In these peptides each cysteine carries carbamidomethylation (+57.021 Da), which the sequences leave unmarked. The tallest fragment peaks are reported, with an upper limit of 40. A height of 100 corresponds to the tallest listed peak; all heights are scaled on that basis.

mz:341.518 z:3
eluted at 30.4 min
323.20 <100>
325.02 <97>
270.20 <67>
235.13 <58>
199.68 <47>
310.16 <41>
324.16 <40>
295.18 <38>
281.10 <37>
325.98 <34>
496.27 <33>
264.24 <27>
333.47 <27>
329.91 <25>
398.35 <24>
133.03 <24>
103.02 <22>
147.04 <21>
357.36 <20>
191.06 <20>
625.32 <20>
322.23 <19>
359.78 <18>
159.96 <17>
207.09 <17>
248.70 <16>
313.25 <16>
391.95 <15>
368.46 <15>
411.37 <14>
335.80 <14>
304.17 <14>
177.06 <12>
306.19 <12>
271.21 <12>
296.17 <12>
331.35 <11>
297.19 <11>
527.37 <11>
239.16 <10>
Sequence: RLQEWYK
How sure: very high, 98%
Competing matches: n/a
Formula: C48H71N13O12 | Precursor neutral mass: 1021.532 Da
What each peak is:
* 147.04 = y1
* 199.68 = b3++
* 248.70 = y3++
* 264.24 = b4++
* 270.20 = b2
* 310.16 = y2
* 313.25 = y4++
* 335.80 = precursor-H2O+++
* 357.36 = b5++
* 398.35 = b3
* 496.27 = y3
* 527.37 = b4
* 625.32 = y4

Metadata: Digestion: trypsin. Fragmentation by CID; spectra measured on LTQ Orbitrap Elite. Low-resolution MS/MS; allow 0.5 m/z on fragment masses.